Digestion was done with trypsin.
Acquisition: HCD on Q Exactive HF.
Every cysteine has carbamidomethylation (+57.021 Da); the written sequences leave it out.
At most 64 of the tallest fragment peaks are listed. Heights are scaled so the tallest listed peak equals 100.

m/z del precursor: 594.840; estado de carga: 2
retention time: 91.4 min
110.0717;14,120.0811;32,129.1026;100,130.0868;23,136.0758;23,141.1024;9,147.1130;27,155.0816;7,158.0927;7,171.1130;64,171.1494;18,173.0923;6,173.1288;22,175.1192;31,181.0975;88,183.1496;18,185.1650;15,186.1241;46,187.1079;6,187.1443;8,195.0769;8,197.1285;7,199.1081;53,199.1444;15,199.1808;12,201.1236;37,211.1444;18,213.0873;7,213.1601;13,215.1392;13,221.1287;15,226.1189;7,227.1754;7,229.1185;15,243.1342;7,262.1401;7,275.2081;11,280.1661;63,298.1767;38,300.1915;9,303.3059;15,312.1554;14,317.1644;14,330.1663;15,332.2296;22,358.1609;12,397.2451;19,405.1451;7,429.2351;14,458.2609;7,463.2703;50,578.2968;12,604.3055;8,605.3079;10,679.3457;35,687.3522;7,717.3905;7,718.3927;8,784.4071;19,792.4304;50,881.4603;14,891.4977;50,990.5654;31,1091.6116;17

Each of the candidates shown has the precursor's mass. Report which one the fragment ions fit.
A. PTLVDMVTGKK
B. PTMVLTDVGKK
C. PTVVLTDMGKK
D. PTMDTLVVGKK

Select C (PTVVLTDMGKK).

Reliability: firm
Explained peaks: 129.1026 (y1-H2O), 130.0868 (y1-NH3), 147.1130 (y1), 171.1130 (a2), 171.1494 (internal-VV-CO), 173.1288 (internal-TV-CO), 181.0975 (b2-H2O), 185.1650 (internal-VL-CO), 186.1241 (internal-GK), 187.1443 (internal-LT-CO), 197.1285 (internal-LT-H2O), 199.1081 (b2), 199.1444 (internal-VV), 201.1236 (internal-TV), 213.1601 (internal-VL), 215.1392 (internal-LT), 275.2081 (y2), 280.1661 (b3-H2O), 298.1767 (b3), 300.1915 (internal-TVV), 312.1554 (internal-LTD-H2O), 317.1644 (internal-MGK), 330.1663 (internal-LTD), 332.2296 (y3), 397.2451 (b4), 405.1451 (internal-TDMG), 429.2351 (internal-VLTD), 463.2703 (y4), 578.2968 (y5), 679.3457 (y6), 792.4304 (y7), 891.4977 (y8), 990.5654 (y9), 1091.6116 (y10)